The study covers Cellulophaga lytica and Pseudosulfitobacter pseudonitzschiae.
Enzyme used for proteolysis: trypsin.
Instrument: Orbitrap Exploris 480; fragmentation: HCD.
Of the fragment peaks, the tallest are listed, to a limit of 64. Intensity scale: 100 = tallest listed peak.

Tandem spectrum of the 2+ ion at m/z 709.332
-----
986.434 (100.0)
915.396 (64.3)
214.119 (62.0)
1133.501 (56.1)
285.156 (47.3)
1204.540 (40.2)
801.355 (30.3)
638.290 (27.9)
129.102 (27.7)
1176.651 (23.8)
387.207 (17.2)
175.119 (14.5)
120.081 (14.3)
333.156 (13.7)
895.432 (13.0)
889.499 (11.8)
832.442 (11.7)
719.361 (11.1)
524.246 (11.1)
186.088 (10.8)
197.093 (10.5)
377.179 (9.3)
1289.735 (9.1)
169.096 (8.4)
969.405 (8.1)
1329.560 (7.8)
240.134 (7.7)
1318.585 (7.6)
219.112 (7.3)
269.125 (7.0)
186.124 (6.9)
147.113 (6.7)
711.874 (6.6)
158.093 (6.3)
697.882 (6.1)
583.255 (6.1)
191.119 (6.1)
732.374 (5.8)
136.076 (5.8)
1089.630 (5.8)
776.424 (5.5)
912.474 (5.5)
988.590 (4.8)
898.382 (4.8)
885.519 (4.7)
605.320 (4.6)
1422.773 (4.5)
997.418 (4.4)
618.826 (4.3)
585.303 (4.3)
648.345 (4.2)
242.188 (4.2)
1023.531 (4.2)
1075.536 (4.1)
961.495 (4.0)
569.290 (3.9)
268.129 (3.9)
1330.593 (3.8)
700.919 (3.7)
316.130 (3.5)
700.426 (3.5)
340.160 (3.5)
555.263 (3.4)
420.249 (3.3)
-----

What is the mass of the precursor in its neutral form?
(m/z − 1.00728) × 2 = 1416.649 Da.

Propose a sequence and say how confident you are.
VNAFANYNFSDR - almost certain, 99%

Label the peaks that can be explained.
986.43 is y8 | 915.40 is y7 | 214.12 is b2 | 1133.50 is y9 | 285.16 is b3 | 1204.54 is y10 | 801.36 is y6 | 638.29 is y5 | 175.12 is y1 | 120.08 is Imm-F | 333.16 is int. NAF | 524.25 is y4 | 186.09 is int. NA | 197.09 is b2-NH3 | 377.18 is y3 | 969.41 is y8-NH3 | 1318.59 is y11 | 219.11 is int. AF | 186.12 is a2 | 158.09 is y1-NH3 | 191.12 is int. AF-CO | 136.08 is Imm-Y | 268.13 is b3-NH3
Further peaks fit a co-eluting peptide: KLSTVLQDITTAK [z=2] - 147.11 is y1 | 242.19 is b2 | 420.25 is y4 | 889.50 is y8 | 1176.65 is y11 | 1289.74 is y12